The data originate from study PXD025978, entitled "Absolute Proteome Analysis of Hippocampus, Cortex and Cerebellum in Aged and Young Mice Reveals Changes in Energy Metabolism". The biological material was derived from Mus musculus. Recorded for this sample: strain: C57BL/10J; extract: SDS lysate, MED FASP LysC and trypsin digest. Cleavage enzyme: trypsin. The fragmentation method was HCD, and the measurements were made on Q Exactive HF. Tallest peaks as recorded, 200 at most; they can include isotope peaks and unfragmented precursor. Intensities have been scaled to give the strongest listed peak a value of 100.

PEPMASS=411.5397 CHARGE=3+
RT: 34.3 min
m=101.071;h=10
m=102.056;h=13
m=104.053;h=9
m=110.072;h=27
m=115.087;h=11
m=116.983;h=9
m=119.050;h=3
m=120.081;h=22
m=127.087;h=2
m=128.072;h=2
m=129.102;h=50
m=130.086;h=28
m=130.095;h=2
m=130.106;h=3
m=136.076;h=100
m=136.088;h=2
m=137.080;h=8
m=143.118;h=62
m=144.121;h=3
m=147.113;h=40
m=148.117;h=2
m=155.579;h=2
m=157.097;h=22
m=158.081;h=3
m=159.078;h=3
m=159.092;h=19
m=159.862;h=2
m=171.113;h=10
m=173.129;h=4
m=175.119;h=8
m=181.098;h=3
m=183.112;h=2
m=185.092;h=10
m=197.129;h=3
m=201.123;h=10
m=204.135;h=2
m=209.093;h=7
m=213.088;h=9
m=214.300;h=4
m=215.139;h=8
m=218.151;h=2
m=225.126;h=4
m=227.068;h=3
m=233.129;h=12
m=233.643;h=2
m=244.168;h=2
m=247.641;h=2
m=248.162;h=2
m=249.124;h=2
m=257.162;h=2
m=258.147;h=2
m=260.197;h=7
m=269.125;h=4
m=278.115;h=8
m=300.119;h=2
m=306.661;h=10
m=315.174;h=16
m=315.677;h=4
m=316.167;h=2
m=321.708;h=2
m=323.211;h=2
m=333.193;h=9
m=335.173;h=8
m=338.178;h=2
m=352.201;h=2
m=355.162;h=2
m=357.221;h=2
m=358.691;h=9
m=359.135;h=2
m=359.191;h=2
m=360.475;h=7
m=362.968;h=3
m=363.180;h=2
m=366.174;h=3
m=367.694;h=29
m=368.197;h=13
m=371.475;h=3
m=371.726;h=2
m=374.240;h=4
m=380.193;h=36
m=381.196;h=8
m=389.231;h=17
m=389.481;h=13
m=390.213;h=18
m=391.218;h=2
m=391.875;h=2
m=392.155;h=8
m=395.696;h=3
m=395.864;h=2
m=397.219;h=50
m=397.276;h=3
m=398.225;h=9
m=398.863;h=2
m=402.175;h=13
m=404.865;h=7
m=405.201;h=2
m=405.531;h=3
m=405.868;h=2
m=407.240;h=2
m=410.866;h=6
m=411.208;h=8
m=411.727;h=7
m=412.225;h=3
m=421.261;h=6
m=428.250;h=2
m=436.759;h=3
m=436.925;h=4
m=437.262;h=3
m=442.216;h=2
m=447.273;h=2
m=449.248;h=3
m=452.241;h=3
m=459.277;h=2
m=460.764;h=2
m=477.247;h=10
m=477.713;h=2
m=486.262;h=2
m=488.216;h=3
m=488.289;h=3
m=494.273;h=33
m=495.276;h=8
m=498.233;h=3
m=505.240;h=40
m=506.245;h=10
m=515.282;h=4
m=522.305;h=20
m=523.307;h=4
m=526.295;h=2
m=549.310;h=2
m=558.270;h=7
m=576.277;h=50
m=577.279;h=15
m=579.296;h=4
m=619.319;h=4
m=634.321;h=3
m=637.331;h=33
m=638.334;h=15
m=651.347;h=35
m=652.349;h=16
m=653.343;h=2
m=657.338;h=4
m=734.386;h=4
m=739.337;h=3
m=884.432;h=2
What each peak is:
mz,ion
147.113,y1 +K
333.193,y2 +W
390.213,y3 +G
505.240,y4 +N(deam)
576.277,y5 +A
739.337,y6 +Y
397.219,b4
494.273,b5 +P
247.641,b5^2+
657.338,b6 +Y
129.102,y1-18
130.086,y1-17
316.167,y2-17
488.216,y4-17
380.193,b4-17
477.247,b5-17
269.125,PGN internal
359.135,N(deam)GW internal
136.076,immonium Y
159.092,immonium W
130.106,y1-18 M+1
137.080,immonium Y M+1
148.117,y1 M+1
381.196,b4-17 M+1
391.218,y3 M+1
398.225,b4 M+1
495.276,b5 M+1
506.245,y4 M+1
577.279,y5 M+1
Best match: KPGNPYAN(deam)GWK
ID confidence: very strong
Theoretical neutral mass: 1231.5986 Da; Intensity explained: 43%; Cleavages seen: 7 of 10; Precursor neutral mass: 1231.597 Da; Order not fixed by the main ion series: K1-N4